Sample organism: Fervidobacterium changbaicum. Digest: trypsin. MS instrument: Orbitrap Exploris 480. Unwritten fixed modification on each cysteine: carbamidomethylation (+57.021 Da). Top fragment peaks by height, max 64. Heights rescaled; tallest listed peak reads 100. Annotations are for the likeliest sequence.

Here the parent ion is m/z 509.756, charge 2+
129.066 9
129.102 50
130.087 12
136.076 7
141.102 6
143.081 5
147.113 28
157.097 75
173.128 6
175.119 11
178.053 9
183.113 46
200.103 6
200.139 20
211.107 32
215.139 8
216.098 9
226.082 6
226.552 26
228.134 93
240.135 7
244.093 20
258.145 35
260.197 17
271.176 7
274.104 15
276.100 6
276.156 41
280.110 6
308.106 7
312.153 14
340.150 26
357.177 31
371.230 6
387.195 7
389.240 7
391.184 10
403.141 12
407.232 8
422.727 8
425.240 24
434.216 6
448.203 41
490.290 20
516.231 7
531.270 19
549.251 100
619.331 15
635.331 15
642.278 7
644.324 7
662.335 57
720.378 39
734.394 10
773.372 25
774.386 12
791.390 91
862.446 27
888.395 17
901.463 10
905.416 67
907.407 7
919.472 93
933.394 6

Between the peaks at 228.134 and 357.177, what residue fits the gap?
The peaks are 129.043 apart, matching glutamate (E) with residue mass 129.043.

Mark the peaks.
[(147.11, "y(1) +K"), (276.16, "y(2) +E"), (391.18, "y(3) +D"), (448.20, "y(4) +G"), (549.25, "y(5) +T"), (662.34, "y(6) +L"), (905.42, "y(8) +NE"), (228.13, "b(2) +LN"), (357.18, "b(3) +E"), (129.10, "y(1)-18"), (130.09, "y(1)-17"), (258.15, "y(2)-18"), (644.32, "y(6)-18"), (773.37, "y(7)-18"), (888.40, "y(8)-17"), (211.11, "b(2)-17"), (340.15, "b(3)-17"), (200.14, "a(2)"), (215.14, "internal LT"), (216.10, "internal NE-28"), (226.08, "internal NE-18"), (244.09, "internal NE"), (274.10, "internal TGD")]

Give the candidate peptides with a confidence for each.
LNELTGDEK (99%)

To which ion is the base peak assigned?
m/z 549.251 is assigned as y(5), that is, the last 5 residues (TGDEK), charge 1+.

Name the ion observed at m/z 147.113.
m/z 147.113 is assigned as y(1), that is, the last residue (K), charge 1+.